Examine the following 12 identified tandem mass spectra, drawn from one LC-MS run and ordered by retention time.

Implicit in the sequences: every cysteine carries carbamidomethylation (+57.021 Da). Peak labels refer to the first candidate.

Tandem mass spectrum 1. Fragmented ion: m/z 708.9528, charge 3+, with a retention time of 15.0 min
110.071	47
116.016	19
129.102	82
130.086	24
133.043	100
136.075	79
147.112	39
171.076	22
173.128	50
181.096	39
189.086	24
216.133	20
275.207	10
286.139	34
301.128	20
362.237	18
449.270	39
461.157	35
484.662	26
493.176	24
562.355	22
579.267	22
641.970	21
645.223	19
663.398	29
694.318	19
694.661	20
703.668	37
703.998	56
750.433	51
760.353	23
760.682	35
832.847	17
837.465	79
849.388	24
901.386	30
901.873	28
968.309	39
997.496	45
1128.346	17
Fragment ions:
| m/z | ion |
|---|---|
| 110.071 | immonium H |
| 129.102 | y1-18 |
| 130.086 | y1-17 |
| 133.043 | immonium C(cam) |
| 136.075 | immonium Y |
| 147.112 | y1 |
| 171.076 | ST-18 internal |
| 189.086 | ST internal |
| 216.133 | y4-18^2 |
| 275.207 | y2 |
| 301.128 | HY internal |
| 362.237 | y3 |
| 449.270 | y4 |
| 461.157 | b3 |
| 484.662 | b8^2 |
| 562.355 | y5 |
| 579.267 | y10^2 |
| 663.398 | y6 |
| 750.433 | y7 |
| 832.847 | y15^2 |
| 837.465 | y8 |
| 968.309 | b8 |
| 997.496 | y9 |
| 1128.346 | b9 |
Matches:
- YCHYDGGDCCSSTLSSKK [secure, 99%]
Modified residues: only the fixed ones | Calculated monoisotopic mass: 2123.8347 Da | Precursor mass error: +0.9 ppm | Cleavages seen: 11 of 17 | Protein: Pappalysin-2 (PAPPA2, Q9BXP8) | Measured neutral mass: 2123.837 Da

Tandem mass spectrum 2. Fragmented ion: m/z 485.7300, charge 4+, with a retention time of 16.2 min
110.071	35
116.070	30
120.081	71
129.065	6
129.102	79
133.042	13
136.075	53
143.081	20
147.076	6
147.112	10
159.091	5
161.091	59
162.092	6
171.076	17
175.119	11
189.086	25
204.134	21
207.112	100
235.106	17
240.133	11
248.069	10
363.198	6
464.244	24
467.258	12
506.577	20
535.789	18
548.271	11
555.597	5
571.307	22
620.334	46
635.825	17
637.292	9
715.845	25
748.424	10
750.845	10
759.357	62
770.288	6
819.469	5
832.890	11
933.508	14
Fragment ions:
| m/z | ion |
|---|---|
| 110.071 | immonium H |
| 120.081 | immonium F |
| 133.042 | immonium C(cam) |
| 161.091 | a2 |
| 171.076 | b2-18 |
| 175.119 | y1 |
| 189.086 | b2 |
| 207.112 | SF-28 internal |
| 235.106 | SF internal |
| 248.069 | SC internal |
| 363.198 | y3 |
| 464.244 | y4 |
| 467.258 | y9^2 |
| 506.577 | y14^3 |
| 535.789 | y10^2 |
| 555.597 | y15^3 |
| 571.307 | y11^2 |
| 620.334 | y6 |
| 635.825 | y12^2 |
| 715.845 | y13^2 |
| 748.424 | y7 |
| 750.845 | y14-17^2 |
| 759.357 | y14^2 |
| 819.469 | y8 |
| 832.890 | y15^2 |
| 933.508 | y9 |
Matches:
- TSSFSCEAHNAKGVTTSR [secure, 99%]
Modified residues: only the fixed ones | Calculated monoisotopic mass: 1938.8854 Da | Precursor mass error: +2.8 ppm | Cleavages seen: 14 of 17 | Protein: Tyrosine-protein kinase receptor UFO (AXL, P30530) | Measured neutral mass: 1938.891 Da

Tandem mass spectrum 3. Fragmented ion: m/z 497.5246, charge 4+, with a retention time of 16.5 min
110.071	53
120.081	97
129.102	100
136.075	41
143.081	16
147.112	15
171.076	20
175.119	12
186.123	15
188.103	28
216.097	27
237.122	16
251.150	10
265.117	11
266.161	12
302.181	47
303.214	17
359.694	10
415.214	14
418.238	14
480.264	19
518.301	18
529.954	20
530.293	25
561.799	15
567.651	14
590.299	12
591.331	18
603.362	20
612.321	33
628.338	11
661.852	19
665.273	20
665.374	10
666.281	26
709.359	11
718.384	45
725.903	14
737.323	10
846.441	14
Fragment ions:
| m/z | ion |
|---|---|
| 110.071 | immonium H |
| 129.102 | y1-18 |
| 136.075 | immonium Y |
| 147.112 | y1 |
| 186.123 | GK internal |
| 188.103 | a2 |
| 216.097 | b2 |
| 237.122 | TY-28 internal |
| 251.150 | LH internal |
| 265.117 | TY internal |
| 266.161 | HK internal |
| 302.181 | y5^2 |
| 303.214 | y2 |
| 359.694 | y6^2 |
| 415.214 | y7-17^2 |
| 418.238 | y3 |
| 480.264 | y8^2 |
| 529.954 | y13^3 |
| 530.293 | y13^3 13C |
| 561.799 | y9^2 |
| 567.651 | y14^3 |
| 591.331 | y15^3 |
| 603.362 | y5 |
| 612.321 | y10^2 |
| 661.852 | y11^2 |
| 665.374 | b6 |
| 718.384 | y6 |
| 725.903 | y12^2 |
| 846.441 | y7 |
Matches:
- NTALHKVTYLQN[+0.9840]GKDRK [secure, 99%]
Modified residues: deamidation on N12 | Calculated monoisotopic mass: 1986.0647 Da | Precursor mass error: +2.3 ppm | Cleavages seen: 14 of 16 | Protein: Low affinity immunoglobulin gamma Fc region receptor III-B (FCGR3B, O75015) | Measured neutral mass: 1986.069 Da

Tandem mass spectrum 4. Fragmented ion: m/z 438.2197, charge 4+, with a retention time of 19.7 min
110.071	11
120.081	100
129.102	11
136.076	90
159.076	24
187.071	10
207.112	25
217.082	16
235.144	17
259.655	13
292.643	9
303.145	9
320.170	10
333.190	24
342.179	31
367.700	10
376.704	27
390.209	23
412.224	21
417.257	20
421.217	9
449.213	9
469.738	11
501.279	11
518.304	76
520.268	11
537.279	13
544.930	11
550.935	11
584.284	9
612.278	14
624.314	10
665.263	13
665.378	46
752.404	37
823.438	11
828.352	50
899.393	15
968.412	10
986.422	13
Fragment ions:
| m/z | ion |
|---|---|
| 120.081 | immonium F |
| 129.102 | y1-18 |
| 136.076 | immonium Y |
| 159.076 | AS internal |
| 187.071 | DA internal |
| 217.082 | TD internal |
| 235.144 | a2 |
| 259.655 | y4^2 |
| 320.170 | YR internal |
| 333.190 | y5^2 |
| 367.700 | y6-18^2 |
| 376.704 | y6^2 |
| 412.224 | y7^2 |
| 417.257 | y3 |
| 449.213 | YRE internal |
| 469.738 | y8^2 |
| 501.279 | y4-17 |
| 518.304 | y4 |
| 520.268 | y9^2 |
| 550.935 | y13^3 |
| 612.278 | YREY internal |
| 665.378 | y5 |
| 752.404 | y6 |
| 823.438 | y7 |
Matches:
- VYREYTDASFTNRK [secure, 99%]
Modified residues: none | Calculated monoisotopic mass: 1748.8482 Da | Precursor mass error: +0.9 ppm | Cleavages seen: 8 of 13 | Protein: Ceruloplasmin (CP, P00450) | Measured neutral mass: 1748.850 Da

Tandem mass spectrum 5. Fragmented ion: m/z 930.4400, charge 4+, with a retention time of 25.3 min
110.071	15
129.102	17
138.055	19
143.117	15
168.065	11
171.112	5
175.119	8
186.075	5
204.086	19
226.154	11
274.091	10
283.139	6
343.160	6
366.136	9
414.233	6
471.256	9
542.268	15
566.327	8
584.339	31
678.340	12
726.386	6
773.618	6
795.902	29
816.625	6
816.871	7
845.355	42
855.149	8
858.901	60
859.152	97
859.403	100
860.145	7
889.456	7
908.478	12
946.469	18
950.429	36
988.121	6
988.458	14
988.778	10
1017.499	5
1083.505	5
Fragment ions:
| m/z | ion |
|---|---|
| 110.071 | immonium H |
| 175.119 | y1 |
| 343.160 | AVGD internal |
| 414.233 | GDKL internal |
| 542.268 | y9^2 |
| 678.340 | y18^3 |
| 726.386 | y6 |
| 795.902 | y14^2 |
| 858.901 | y31^4 |
| 859.152 | y31^4 13C |
| 859.403 | y31^4 13C2 |
| 889.456 | y7 |
| 908.478 | y16^2 |
| 946.469 | y8 |
| 950.429 | y25^3 |
| 988.121 | y26^3 |
| 988.458 | y26^3 13C |
Matches:
- [+43.0058]-NKAVGDKLPECEADDGCPKPPEIAHGYVEHSVR as its M+1 isotope [probable, 85%]
- anything else [outside chance, 15%]
Modified residues: carbamylation on the N-terminus | Calculated monoisotopic mass: 3716.7311 Da | Cleavages seen: 11 of 32 | Protein: Haptoglobin (HP, P00738) | Measured neutral mass: 3717.731 Da (M+1 peak)

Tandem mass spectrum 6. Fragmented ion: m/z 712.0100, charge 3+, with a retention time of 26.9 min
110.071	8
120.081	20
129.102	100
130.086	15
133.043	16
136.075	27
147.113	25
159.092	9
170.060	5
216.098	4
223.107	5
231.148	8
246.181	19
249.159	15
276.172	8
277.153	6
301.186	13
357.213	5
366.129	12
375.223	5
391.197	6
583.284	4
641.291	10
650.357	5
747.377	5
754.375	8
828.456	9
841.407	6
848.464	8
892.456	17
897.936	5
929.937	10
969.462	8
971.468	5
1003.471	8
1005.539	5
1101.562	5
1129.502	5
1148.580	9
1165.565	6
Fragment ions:
| m/z | ion |
|---|---|
| 120.081 | immonium F |
| 129.102 | y1-18 |
| 130.086 | y1-17 |
| 133.043 | immonium C(cam) |
| 136.075 | immonium Y |
| 147.113 | y1 |
| 216.098 | SQ internal |
| 246.181 | y2 |
| 276.172 | b2 |
| 357.213 | y3-18 |
| 366.129 | SYD internal |
| 375.223 | y3 |
| 583.284 | y9^2 |
| 641.291 | b5 |
| 650.357 | y5 |
| 747.377 | y12^2 |
| 754.375 | b6 |
| 828.456 | y7-64 |
| 841.407 | b7 |
| 892.456 | y7 |
| 897.936 | y15-64^2 |
| 929.937 | y15^2 |
| 969.462 | b8 |
| 971.468 | y16-64^2 |
| 1003.471 | y16^2 |
| 1005.539 | y8 |
| 1129.502 | b9 |
| 1165.565 | y9 |
Matches:
- KFSYDLSQCINQM[+15.9949]KEVK [probable, 90%]
Modified residues: oxidation on M13 | Calculated monoisotopic mass: 2133.0235 Da | Precursor mass error: -7.2 ppm | Cleavages seen: 12 of 16 | Protein: Golgi membrane protein 1 (GOLM1, Q8NBJ4) | Measured neutral mass: 2133.008 Da

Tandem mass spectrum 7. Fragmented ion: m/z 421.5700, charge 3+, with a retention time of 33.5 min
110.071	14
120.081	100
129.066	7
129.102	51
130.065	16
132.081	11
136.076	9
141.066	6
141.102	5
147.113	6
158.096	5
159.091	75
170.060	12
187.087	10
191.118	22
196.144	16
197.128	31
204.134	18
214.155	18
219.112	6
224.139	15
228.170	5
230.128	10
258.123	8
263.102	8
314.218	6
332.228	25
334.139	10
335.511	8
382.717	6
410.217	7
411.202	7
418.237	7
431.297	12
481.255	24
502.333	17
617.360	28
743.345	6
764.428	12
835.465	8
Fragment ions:
| m/z | ion |
|---|---|
| 120.081 | immonium F |
| 129.102 | y1-18 |
| 147.113 | y1 |
| 159.091 | immonium W |
| 191.118 | AF-28 internal |
| 204.134 | y2 |
| 214.155 | a2 |
| 219.112 | AF internal |
| 224.139 | b2-18 |
| 228.170 | VK internal |
| 230.128 | WA-28 internal |
| 258.123 | WA internal |
| 263.102 | FD internal |
| 314.218 | y3-18 |
| 332.228 | y3 |
| 334.139 | AFD internal |
| 382.717 | y7^2 |
| 410.217 | b3-18 |
| 411.202 | b3-17 |
| 418.237 | y8^2 |
| 431.297 | y4 |
| 481.255 | b4-18 |
| 502.333 | y5 |
| 617.360 | y6 |
| 743.345 | b6-18 |
| 764.428 | y7 |
| 835.465 | y8 |
Matches:
- QLWAFDAVKGK [secure, 99%]
Modified residues: none | Calculated monoisotopic mass: 1261.6819 Da | Precursor mass error: +5.0 ppm | Cleavages seen: 8 of 10 | Protein: Protein AMBP (AMBP, P02760) | Measured neutral mass: 1261.688 Da

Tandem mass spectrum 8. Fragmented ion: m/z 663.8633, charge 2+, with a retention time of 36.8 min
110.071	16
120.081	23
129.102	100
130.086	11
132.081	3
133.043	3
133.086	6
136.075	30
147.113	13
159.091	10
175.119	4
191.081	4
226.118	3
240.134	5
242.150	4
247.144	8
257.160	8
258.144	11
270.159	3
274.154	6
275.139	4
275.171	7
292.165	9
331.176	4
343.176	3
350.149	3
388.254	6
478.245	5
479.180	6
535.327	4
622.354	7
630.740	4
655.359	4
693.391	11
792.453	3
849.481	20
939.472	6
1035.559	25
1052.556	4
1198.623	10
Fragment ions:
| m/z | ion |
|---|---|
| 120.081 | immonium F |
| 129.102 | y1-18 |
| 130.086 | y1-17 |
| 136.075 | immonium Y |
| 147.113 | y1 |
| 159.091 | immonium W |
| 242.150 | LQ internal |
| 257.160 | y2-18 |
| 258.144 | y2-17 |
| 274.154 | b2-18 |
| 275.139 | b2-17 |
| 275.171 | y2 |
| 292.165 | b2 |
| 343.176 | WGV internal |
| 350.149 | YW internal |
| 388.254 | y3 |
| 478.245 | b3 |
| 535.327 | y4 |
| 622.354 | y5 |
| 693.391 | y6 |
| 792.453 | y7 |
| 849.481 | y8 |
| 939.472 | b8 |
| 1035.559 | y9 |
| 1052.556 | b9 |
| 1198.623 | y10 |
Matches:
- KYWGVASFLQK [secure, 99%]
Modified residues: none | Calculated monoisotopic mass: 1325.7132 Da | Precursor mass error: -0.9 ppm | Cleavages seen: 10 of 10 | Protein: Retinol-binding protein 4 (RBP4, P02753) | Measured neutral mass: 1325.712 Da

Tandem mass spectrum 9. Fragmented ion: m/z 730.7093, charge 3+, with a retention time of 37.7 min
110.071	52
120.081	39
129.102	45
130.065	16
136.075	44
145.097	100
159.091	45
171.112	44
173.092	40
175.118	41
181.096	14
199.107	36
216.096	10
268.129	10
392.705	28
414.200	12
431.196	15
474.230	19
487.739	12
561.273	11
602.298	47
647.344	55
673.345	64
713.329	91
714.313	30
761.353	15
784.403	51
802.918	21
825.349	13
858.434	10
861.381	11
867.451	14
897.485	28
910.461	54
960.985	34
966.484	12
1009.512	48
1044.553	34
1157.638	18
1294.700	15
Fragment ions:
| m/z | ion |
|---|---|
| 110.071 | immonium H |
| 120.081 | immonium F |
| 136.075 | immonium Y |
| 145.097 | a2 |
| 171.112 | PT-28 internal |
| 173.092 | b2 |
| 175.118 | y1 |
| 181.096 | PT-18 internal |
| 199.107 | PT internal |
| 216.096 | SQ internal |
| 392.705 | y7^2 |
| 414.200 | PTSQ internal |
| 647.344 | y6 |
| 673.345 | y17^3 |
| 784.403 | y7 |
| 802.918 | y13^2 |
| 858.434 | y14-17^2 |
| 897.485 | y8 |
| 910.461 | y15^2 |
| 960.985 | y16^2 |
| 1009.512 | y17^2 |
| 1044.553 | y9 |
| 1157.638 | y10 |
| 1294.700 | y11 |
Matches:
- TAPTSQFYHLFLHGNSLTR [secure, 99%]
Modified residues: none | Calculated monoisotopic mass: 2189.1018 Da | Precursor mass error: +2.0 ppm | Cleavages seen: 11 of 18 | Protein: SLIT and NTRK-like protein 1 (SLITRK1, Q96PX8) | Measured neutral mass: 2189.106 Da

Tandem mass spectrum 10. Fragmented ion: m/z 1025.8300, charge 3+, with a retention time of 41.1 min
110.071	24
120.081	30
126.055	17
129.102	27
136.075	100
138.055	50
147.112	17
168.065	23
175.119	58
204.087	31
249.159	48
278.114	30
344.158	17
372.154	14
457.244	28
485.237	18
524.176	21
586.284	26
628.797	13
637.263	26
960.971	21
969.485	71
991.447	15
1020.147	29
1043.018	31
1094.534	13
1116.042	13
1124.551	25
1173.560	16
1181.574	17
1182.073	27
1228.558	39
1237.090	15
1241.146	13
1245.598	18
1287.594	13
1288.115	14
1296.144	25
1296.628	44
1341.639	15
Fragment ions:
| m/z | ion |
|---|---|
| 120.081 | immonium F |
| 136.075 | immonium Y |
| 175.119 | y1 |
| 278.114 | NY internal |
| 344.158 | a3 |
| 372.154 | b3 |
| 457.244 | a4 |
| 485.237 | b4 |
| 586.284 | b5 |
| 628.797 | y9^2 |
| 960.971 | y16-17^2 |
| 969.485 | y16^2 |
| 991.447 | b8 |
| 1020.147 | p-17^3 |
| 1043.018 | y17^2 |
| 1116.042 | y18-17^2 |
| 1124.551 | y18^2 |
| 1181.574 | y19^2 |
| 1182.073 | y19^2 13C |
| 1237.090 | y20-17^2 |
| 1245.598 | y20^2 |
| 1287.594 | y21-17^2 |
Matches:
- [-17.0265]-QPYITQNYFPVGTVVEYECRPGYRR [probable, 90%]
Modified residues: cyclisation to pyroglutamate on the N-terminus | Calculated monoisotopic mass: 3074.4709 Da | Precursor mass error: -0.9 ppm | Cleavages seen: 9 of 24 | Protein: Complement decay-accelerating factor (CD55, P08174) | Measured neutral mass: 3074.468 Da

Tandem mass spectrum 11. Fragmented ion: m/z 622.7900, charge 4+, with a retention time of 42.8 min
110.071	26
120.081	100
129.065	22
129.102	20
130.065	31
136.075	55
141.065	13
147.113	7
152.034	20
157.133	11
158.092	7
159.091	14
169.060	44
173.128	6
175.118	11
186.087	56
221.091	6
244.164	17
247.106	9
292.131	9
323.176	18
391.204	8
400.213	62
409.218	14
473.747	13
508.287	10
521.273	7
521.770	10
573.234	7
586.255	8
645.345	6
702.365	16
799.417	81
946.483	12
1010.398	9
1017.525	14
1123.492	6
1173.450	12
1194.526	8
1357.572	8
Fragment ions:
| m/z | ion |
|---|---|
| 110.071 | immonium H |
| 120.081 | immonium F |
| 129.065 | GA internal |
| 136.075 | immonium Y |
| 158.092 | a2 |
| 169.060 | b2-17 |
| 175.118 | y1 |
| 186.087 | b2 |
| 221.091 | YG internal |
| 292.131 | QY internal |
| 323.176 | y5^2 |
| 391.204 | y3-18 |
| 400.213 | y7^2 |
| 409.218 | y3 |
| 473.747 | y8^2 |
| 508.287 | y4 |
| 645.345 | y5 |
| 702.365 | y6 |
| 799.417 | y7 |
| 946.483 | y8 |
| 1017.525 | y9 |
Matches:
- GQYGAYFHDDGFLAFPGHVFSR [probable, 90%]
Modified residues: none | Calculated monoisotopic mass: 2487.1396 Da | Precursor mass error: -3.5 ppm | Cleavages seen: 9 of 21 | Protein: Basement membrane-specific heparan sulfate proteoglycan core protein (HSPG2, P98160) | Measured neutral mass: 2487.131 Da

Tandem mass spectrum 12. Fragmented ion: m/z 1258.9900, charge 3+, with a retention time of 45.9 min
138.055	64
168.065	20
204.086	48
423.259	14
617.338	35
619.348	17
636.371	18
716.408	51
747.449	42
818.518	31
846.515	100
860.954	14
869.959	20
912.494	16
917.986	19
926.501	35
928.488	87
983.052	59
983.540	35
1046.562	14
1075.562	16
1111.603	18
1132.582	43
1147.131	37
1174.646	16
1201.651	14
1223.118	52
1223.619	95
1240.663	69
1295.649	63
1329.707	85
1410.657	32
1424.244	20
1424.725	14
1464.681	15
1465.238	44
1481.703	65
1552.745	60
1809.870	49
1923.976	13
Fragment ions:
| m/z | ion |
|---|---|
| 423.259 | y3 |
| 617.338 | y5 |
| 619.348 | b5 |
| 636.371 | PPNTLI internal |
| 716.408 | y6 |
| 747.449 | b6 |
| 818.518 | a7 |
| 846.515 | b7 |
| 860.954 | b15-18^2 |
| 869.959 | b15^2 |
| 917.986 | b16-17^2 |
| 926.501 | b16^2 |
| 928.488 | y8 |
| 983.052 | b17^2 |
| 1046.562 | b19-17^2 |
| 1075.562 | y9 |
| 1111.603 | b20^2 |
| 1132.582 | y10 |
| 1147.131 | b21^2 |
| 1201.651 | b10 |
| 1223.118 | y23^2 |
| 1223.619 | y23^2 13C |
| 1295.649 | y11 |
| 1329.707 | b11 |
| 1410.657 | y12 |
| 1464.681 | y13-17 |
| 1481.703 | y13 |
| 1552.745 | y14 |
| 1809.870 | y17 |
Matches:
- TRVVYKVPEEQPPNTLIGSLAADYGFPDVGHLYK as its M+1 isotope [probable, 90%]
Modified residues: none | Calculated monoisotopic mass: 3772.9465 Da | Cleavages seen: 18 of 33 | Protein: Protocadherin-1 (PCDH1, Q08174) | Measured neutral mass: 3773.948 Da (M+1 peak)

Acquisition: The sample was taken from Homo sapiens. Tandem mass spectra were obtained by HCD.